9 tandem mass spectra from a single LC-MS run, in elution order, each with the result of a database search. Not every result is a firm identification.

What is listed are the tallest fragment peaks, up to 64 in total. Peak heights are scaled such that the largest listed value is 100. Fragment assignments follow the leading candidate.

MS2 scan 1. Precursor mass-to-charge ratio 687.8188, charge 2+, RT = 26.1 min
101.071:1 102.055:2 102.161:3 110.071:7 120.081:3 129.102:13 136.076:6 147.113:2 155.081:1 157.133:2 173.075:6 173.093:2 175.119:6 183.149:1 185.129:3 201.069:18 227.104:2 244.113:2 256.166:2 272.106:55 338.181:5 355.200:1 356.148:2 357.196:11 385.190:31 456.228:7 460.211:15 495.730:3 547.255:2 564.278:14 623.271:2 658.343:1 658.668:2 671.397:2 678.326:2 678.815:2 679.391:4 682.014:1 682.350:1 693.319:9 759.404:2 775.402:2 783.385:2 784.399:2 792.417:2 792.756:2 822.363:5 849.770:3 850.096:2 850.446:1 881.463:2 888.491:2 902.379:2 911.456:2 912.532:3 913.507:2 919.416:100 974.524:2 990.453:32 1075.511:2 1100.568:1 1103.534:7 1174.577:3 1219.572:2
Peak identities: 175.119 (y1 +R), 338.181 (y2 +Y), 564.278 (y4 +PE), 693.319 (y5 +E), 822.363 (y6 +E), 919.416 (y7 +P), 460.211 (y7(2+)), 990.453 (y8 +A), 495.730 (y8(2+)), 1103.534 (y9 +L), 1174.577 (y10 +A), 201.069 (b2 +[Delta:H(2)C(2)]-CA), 272.106 (b3 +A), 385.190 (b4 +L), 456.228 (b5 +A), 547.255 (y4-17), 173.075 (a2), 244.113 (a3), 357.196 (a4), 678.815 (parent-18(2+)), 157.133 (int AL-28), 185.129 (int AL), 227.104 (int PE), 256.166 (int AAL), 356.148 (int PEE), 102.055 (imm E), 136.076 (imm Y)
Ranked matches:
- [Delta:H(2)C(2)]-CAALAPEEPEYR (prob. 90%)

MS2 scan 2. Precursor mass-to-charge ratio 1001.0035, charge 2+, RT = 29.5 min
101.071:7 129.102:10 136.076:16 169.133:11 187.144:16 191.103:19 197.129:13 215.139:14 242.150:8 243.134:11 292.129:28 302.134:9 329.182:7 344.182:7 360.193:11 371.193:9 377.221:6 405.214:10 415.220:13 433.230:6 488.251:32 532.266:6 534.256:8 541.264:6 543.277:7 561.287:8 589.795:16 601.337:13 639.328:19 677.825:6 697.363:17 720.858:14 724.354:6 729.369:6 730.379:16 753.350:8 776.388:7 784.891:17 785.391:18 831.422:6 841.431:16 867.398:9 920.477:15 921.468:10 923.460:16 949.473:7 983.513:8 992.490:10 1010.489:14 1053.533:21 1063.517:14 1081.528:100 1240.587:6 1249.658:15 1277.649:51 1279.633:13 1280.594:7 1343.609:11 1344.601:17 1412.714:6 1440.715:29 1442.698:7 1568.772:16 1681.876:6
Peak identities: 191.103 (y2 +TA), 433.230 (y4 +LE), 561.287 (y5 +Q), 724.354 (y6 +Y), 920.477 (y8 +PV), 215.139 (b2 +TL), 329.182 (b3 +N), 697.363 (b6 +PRD), 923.460 (b8 +PE), 1010.489 (b9 +S), 1081.528 (b10 +A), 541.264 (b10(2+)), 589.795 (b11(2+) +P), 1277.649 (b12 +V), 639.328 (b12(2+)), 1440.715 (b13 +Y), 720.858 (b13(2+)), 1568.772 (b14 +Q), 784.891 (b14(2+)), 841.431 (b15(2+) +L), 302.134 (y3-18), 415.220 (y4-18), 543.277 (y5-18), 197.129 (b2-18), 1063.517 (b10-18), 532.266 (b10-18(2+)), 187.144 (a2), 1053.533 (a10), 1249.658 (a12), 1412.714 (a13), 992.490 (parent-17(2+)), 242.150 (int QL), 243.134 (int LE), 292.129 (int YQ), 344.182 (int LET), 360.193 (int PVY), 371.193 (int QLE), 405.214 (int YQL), 488.251 (int PVYQ), 534.256 (int YQLE), 601.337 (int PVYQL), 730.379 (int PVYQLE), 101.071 (imm Q), 136.076 (imm Y), 785.391 (b14(2+)+i)
Ranked matches:
- TLNPRDPESAPVYQLETA (prob. 99%)

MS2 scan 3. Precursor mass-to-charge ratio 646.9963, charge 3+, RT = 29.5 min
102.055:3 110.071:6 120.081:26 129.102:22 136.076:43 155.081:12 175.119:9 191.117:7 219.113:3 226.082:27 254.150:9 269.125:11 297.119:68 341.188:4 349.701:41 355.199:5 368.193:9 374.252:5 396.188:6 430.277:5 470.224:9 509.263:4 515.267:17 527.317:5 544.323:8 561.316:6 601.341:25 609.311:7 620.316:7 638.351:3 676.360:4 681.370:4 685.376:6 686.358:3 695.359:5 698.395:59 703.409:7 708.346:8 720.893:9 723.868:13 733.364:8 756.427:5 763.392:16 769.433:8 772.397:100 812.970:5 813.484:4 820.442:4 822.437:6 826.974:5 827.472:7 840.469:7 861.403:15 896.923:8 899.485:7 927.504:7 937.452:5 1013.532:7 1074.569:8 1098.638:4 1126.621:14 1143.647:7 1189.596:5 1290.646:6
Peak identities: 374.252 (y3 +RAK), 703.409 (y6 +TLD), 840.469 (y7 +H), 927.504 (y8 +S), 1074.569 (y9 +F), 1189.596 (y10 +D), 1290.646 (y11 +T), 695.359 (y12(2+) +V), 723.868 (y13(2+) +G), 772.397 (y14(2+) +P), 226.082 (b3 +AN[Ammonia-loss]G), 297.119 (b4 +A), 396.188 (b5 +V), 129.102 (y1-18), 686.358 (y12-18(2+)), 763.392 (y14-18(2+)), 269.125 (a4), 368.193 (a5), 155.081 (int PG), 254.150 (int VPG), 355.199 (int PGVT), 470.224 (int PGVTD), 110.071 (imm H), 120.081 (imm F)
Ranked matches:
- AN[Ammonia-loss]GAVPGVTDFSHTLDRAK (prob. 70%)

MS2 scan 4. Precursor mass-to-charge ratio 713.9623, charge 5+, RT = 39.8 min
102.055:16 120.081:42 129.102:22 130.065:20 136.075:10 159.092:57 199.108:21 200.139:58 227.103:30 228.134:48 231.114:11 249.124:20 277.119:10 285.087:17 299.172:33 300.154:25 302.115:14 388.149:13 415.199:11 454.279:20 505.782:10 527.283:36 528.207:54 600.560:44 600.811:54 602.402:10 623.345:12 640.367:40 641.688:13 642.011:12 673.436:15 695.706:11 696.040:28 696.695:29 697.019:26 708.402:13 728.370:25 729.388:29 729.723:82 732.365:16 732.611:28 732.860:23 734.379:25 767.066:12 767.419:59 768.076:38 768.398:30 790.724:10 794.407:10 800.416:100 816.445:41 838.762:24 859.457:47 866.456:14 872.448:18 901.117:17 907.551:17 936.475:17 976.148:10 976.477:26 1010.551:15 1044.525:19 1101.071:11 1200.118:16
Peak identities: 602.402 (y5), 673.436 (y6 +A), 907.551 (y8 +PH), 454.279 (y8(2+)), 1010.551 (y9 +C), 505.782 (y9(2+)), 872.448 (y16(2+)), 936.475 (y17(2+) +Q), 1044.525 (y19(2+) +CI), 696.695 (y19(3+)), 1101.071 (y20(2+) +L), 734.379 (y20(3+)), 1200.118 (y22(2+) +PT), 800.416 (y22(3+)), 838.762 (y23(3+) +D), 976.148 (y26(3+) +PEW), 228.134 (b2 +NL), 299.172 (b3 +A), 527.283 (b5 +LD), 640.367 (b6 +L), 866.456 (b8 +PE), 129.102 (y1-18), 623.345 (b6-17), 200.139 (a2), 199.108 (int PT), 227.103 (int PE), 300.154 (int ALD), 302.115 (int WD), 415.199 (int PTLC), 528.207 (int PEWD), 102.055 (imm E), 159.092 (imm W), 976.477 (y26(3+)+i)
Ranked matches:
- NLALDLPEWDPTLCIQCGKC[Propionamide]TAVCPHAVIRSK (prob. 65%)

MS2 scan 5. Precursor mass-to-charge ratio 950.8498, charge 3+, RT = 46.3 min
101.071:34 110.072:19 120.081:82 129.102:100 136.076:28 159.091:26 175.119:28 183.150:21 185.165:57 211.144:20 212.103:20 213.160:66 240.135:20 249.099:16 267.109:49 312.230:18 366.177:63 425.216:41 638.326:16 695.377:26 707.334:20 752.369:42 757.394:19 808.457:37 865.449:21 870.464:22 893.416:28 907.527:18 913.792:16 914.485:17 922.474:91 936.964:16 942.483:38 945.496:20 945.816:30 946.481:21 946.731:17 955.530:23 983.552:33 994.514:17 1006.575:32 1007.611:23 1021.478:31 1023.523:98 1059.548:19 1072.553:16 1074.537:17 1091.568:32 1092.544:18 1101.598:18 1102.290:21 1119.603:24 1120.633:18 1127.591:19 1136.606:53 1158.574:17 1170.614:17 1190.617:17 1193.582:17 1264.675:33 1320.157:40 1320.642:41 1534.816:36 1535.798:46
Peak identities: 175.119 (y1 +R), 425.216 (y3 +SY), 638.326 (y5 +NV), 752.369 (y6 +N), 865.449 (y7 +L), 922.474 (y8 +G), 1023.523 (y9 +T), 1136.606 (y10 +L), 1264.675 (y11 +Q), 213.160 (b2 +VI), 312.230 (b3 +V), 907.527 (b9), 955.530 (b18-18(2+)), 185.165 (a2), 101.071 (imm Q), 120.081 (imm F), 136.076 (imm Y)
Ranked matches:
- VIVPKADPSVLFDGFQLTGLNNVSYR picked at isotope +1 (prob. 99%)

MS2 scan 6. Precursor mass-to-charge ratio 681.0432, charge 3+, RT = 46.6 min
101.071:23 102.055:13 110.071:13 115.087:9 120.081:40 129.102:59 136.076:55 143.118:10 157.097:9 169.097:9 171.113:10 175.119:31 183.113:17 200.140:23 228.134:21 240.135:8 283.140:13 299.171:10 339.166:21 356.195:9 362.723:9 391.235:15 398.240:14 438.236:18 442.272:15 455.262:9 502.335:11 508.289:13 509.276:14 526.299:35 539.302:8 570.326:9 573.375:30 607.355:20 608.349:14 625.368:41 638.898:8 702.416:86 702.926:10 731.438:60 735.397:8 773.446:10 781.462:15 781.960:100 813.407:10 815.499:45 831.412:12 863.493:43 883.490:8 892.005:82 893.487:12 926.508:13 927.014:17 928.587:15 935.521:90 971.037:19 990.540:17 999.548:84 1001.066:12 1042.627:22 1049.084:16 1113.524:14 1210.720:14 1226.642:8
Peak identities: 175.119 (y1 +R), 502.335 (y4 +TIL), 573.375 (y5 +A), 702.416 (y6 +E), 815.499 (y7 +I), 928.587 (y8 +L), 1042.627 (y9 +N), 1210.720 (y11 +PA), 157.097 (b2 +VG), 442.272 (b5 +ITA), 570.326 (b7 +GA), 831.412 (b9 +SC[Propionamide]), 1113.524 (b12 +PAN), 129.102 (a2), 283.140 (int PAN), 299.171 (int ANL), 102.055 (imm E)
Ranked matches:
- VGITAGASC[Propionamide]PANLIEATILR (prob. 60%)

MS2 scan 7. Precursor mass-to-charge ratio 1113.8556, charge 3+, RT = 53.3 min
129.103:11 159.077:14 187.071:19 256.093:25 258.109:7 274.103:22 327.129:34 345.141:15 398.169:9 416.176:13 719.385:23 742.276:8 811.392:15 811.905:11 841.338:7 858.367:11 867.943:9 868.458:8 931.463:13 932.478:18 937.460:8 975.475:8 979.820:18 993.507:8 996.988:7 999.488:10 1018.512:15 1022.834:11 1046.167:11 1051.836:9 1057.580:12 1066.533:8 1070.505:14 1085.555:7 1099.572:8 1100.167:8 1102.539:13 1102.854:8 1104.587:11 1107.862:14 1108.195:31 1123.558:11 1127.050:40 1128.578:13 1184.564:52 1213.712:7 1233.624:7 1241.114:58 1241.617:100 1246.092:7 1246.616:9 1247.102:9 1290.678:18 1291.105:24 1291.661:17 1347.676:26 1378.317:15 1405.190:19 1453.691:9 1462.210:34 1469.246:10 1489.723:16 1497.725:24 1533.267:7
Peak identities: 719.385 (y6), 931.463 (y8 +PD), 1018.512 (y9 +S), 811.392 (y13(2+)), 867.943 (y14(2+) +I), 1127.050 (y18(2+)), 1184.564 (y19(2+) +D), 1241.114 (y20(2+) +I), 1347.676 (y22(2+) +NV), 1405.190 (y23(2+) +D), 1462.210 (y24(2+) +N), 1497.725 (y25(2+) +A), 187.071 (b2 +DA), 274.103 (b3 +S), 345.141 (b4 +A), 416.176 (b5 +A), 858.367 (b9), 1453.691 (y24-17(2+)), 256.093 (b3-18), 327.129 (b4-18), 398.169 (b5-18), 742.276 (b8-17), 841.338 (b9-17), 1070.505 (b19-18(2+)), 159.077 (a2), 1107.862 (parent-17(3+)), 258.109 (int EQ), 1108.195 (parent-17(3+)+i), 1241.617 (y20(2+)+i)
Ranked matches:
- DASAANDNVIDNFEQIFRHYSPDTNCRIL picked at isotope +1 (prob. 99%)

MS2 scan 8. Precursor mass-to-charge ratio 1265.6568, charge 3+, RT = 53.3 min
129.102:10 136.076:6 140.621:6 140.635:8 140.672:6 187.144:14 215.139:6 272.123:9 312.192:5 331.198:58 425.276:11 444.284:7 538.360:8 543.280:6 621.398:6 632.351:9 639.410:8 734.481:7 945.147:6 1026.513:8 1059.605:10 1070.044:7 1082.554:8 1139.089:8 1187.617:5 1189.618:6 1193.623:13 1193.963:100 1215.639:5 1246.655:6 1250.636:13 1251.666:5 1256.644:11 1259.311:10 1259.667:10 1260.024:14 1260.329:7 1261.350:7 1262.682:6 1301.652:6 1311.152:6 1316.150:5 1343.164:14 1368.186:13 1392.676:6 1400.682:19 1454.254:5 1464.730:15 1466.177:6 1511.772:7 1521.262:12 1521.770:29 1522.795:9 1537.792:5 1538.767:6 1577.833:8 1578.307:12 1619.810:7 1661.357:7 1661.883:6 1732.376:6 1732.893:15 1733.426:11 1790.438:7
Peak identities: -
Ranked matches: not identified

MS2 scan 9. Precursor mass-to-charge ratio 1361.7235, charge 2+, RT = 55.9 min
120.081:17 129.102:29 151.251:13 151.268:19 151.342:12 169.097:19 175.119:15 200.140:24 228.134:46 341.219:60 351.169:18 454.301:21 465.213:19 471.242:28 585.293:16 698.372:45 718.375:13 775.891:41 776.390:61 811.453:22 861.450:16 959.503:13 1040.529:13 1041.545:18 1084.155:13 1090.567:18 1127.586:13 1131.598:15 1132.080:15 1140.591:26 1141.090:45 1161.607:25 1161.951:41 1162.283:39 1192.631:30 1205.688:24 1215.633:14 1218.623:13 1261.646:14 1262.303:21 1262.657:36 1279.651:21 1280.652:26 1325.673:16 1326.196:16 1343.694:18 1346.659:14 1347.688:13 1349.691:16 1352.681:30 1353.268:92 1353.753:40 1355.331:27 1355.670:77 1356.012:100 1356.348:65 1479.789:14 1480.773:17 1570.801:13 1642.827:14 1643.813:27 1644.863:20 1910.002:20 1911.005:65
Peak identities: 175.119 (y1 +R), 718.375 (y6), 1192.631 (y10), 1279.651 (y11 +S), 1479.789 (y13 +SL), 1642.827 (y14 +Y), 1910.002 (y17 +PGI), 228.134 (b2 +NI), 341.219 (b3 +I), 454.301 (b4 +I), 698.372 (b6 +ED), 811.453 (b7 +L), 1261.646 (y11-18), 200.140 (a2), 471.242 (int IIED), 1262.657 (y11-18+i), 1280.652 (y11+i), 1911.005 (y17+i)
Ranked matches:
- NIIIEDLPGIYSLSPYTLEEVVSR picked at isotope +2 (prob. 90%)

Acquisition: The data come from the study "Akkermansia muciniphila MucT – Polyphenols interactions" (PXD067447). The biological source of the sample is Akkermansia muciniphila ATCC BAA-835. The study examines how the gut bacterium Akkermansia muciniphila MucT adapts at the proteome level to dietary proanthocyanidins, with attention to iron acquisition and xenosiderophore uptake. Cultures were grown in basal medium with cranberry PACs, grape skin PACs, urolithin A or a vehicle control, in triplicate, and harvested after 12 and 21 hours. Experimental condition: strain: MucT (ATCC BAA-835); material: cells; medium: basal medium; treatment: vehicle control; time: 12 h. Proteolytic enzyme: trypsin. Run on Orbitrap Exploris 480, fragmented with HCD.